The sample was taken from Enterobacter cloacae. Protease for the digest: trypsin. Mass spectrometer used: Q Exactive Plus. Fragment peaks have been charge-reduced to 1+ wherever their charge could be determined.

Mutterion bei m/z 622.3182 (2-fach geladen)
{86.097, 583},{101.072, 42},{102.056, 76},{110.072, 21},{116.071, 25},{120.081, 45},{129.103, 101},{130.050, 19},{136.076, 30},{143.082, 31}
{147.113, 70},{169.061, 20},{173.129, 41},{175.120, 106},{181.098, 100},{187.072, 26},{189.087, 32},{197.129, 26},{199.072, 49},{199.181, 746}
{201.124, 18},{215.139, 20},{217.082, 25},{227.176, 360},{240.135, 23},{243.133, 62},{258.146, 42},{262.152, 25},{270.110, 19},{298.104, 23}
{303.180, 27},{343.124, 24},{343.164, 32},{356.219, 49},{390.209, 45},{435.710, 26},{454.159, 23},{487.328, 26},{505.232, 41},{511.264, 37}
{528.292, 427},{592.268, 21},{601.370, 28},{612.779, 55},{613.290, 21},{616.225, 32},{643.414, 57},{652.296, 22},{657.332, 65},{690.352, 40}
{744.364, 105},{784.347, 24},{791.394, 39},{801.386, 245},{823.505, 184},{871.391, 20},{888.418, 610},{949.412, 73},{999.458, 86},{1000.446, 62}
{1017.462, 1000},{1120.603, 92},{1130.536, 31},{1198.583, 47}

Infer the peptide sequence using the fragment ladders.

From precursor m/z 622.3182 and charge 2+, the neutral mass comes to 1242.622 Da.

y ions: C-terminus first, starting mass water plus a proton (19.018):
y1 175.120: +156.102 = R
y2 303.180: +128.060 = Q
y4 528.292: +225.112 = a gap consistent with P + Q
y5 657.332: +129.040 = E
y6 744.364: +87.032 = S
y7 801.386: +57.022 = G
y8 888.418: +87.032 = S
y9 1017.462: +129.044 = E
y10 1130.536: +113.074 = L/I
From the final y ion to the full peptide (MH+): 113.09 = L/I

b ions: N-terminus first, starting mass one proton (1.007):
b2 227.176: +226.169 = tentatively L/I + L/I
b3 356.219: +129.043 = E

Sequence with mass gaps: LLESGSE[225.112 Da]QR. L is written for L/I.

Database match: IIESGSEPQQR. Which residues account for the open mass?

PQ accounts for the 225.112 gap (calc. 225.111).
The peptide's calculated mass is 1242.620 Da.

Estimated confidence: 99%
Identified fragments: 175.12 (y1) | 303.18 (y2) | 528.29 (y4) | 657.33 (y5) | 744.36 (y6) | 801.39 (y7) | 888.42 (y8) | 1017.46 (y9) | 1130.54 (y10) | 227.18 (b2) | 356.22 (b3) | 511.26 (y4-NH3) | 871.39 (y8-NH3) | 435.71 (y8-H2O++) | 999.46 (y9-H2O) | 199.18 (a2) | 189.09 (internal-ES-CO) | 199.07 (internal-ES-H2O) | 215.14 (internal-IE-CO) | 217.08 (internal-ES) | 243.13 (internal-IE) | 86.10 (L/I immonium) | 101.07 (Q immonium) | 102.06 (E immonium)